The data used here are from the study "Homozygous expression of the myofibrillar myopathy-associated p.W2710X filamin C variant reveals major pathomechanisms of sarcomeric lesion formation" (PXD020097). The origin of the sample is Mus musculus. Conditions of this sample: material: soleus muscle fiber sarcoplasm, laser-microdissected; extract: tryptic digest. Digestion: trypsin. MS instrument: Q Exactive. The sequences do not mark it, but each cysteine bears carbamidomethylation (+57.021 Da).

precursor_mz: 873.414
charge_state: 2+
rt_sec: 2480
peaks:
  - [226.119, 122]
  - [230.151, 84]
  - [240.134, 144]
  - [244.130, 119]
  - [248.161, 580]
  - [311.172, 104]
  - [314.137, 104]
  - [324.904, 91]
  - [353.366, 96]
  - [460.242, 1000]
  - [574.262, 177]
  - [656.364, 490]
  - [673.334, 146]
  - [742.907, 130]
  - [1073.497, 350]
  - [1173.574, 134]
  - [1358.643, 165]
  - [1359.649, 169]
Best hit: GSDKWVACGEPVPDTK - 0.90
Calculated monoisotopic mass: 1744.8090 Da | Cleavages seen: 6 of 15 | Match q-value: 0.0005 | Species: Mus musculus | Precursor neutral mass: 1744.813 Da
What each peak is:
248.161 → y2+
460.242 → y4+
656.364 → y6+
1073.497 → y10+
1358.643 → y12+
574.262 → b5+
673.334 → b6+
230.151 → y2-H2O+
244.130 → int. DK
314.137 → int. PDT
1359.649 → y12+ 13C